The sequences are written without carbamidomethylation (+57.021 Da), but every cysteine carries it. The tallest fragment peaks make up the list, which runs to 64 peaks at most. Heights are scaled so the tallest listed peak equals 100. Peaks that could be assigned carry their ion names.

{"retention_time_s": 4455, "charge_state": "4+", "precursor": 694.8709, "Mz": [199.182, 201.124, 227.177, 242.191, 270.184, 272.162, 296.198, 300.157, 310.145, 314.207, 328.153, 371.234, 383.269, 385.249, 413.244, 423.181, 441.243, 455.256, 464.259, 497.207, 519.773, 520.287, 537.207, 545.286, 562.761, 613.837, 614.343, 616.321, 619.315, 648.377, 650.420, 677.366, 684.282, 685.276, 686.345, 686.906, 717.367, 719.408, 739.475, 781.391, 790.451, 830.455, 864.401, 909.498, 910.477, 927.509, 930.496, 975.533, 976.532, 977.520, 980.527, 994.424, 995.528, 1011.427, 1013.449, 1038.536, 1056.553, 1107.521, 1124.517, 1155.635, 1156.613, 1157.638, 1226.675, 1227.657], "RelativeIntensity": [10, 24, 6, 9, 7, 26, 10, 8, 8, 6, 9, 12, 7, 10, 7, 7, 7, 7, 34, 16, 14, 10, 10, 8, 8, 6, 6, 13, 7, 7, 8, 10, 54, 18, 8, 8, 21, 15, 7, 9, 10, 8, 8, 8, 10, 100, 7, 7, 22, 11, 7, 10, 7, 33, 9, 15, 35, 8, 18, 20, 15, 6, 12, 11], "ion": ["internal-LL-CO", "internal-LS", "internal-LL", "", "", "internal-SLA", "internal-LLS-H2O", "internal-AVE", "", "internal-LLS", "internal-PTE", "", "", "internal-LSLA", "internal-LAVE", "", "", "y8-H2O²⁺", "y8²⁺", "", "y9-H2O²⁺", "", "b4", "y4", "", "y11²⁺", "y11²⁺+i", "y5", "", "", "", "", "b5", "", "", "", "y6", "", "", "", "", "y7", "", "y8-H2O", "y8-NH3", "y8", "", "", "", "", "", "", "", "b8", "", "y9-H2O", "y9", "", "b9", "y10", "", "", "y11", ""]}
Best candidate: M[Oxidation]FQNFPTELLLSLAVEPLTANFHK
Est. probability: 99%
Elemental formula: C129H198N30O36S | Calculated monoisotopic mass: 2775.4306 Da | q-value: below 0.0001 | Protein match: Gamma-glutamyl hydrolase (GGH, Q92820) | Position in protein: 173-196 | Species: Homo sapiens | Precursor neutral mass: 2775.454 Da | Order taken from the database: M1-N4, P6-E8, L10-L13, N21-K24

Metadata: Species sampled: Homo sapiens. Conditions of this sample: material: kidney biopsy, formalin-fixed paraffin-embedded; clinical group: focal segmental glomerulosclerosis (children). The proteins were cleaved with trypsin. These are HCD spectra acquired on Q Exactive HF.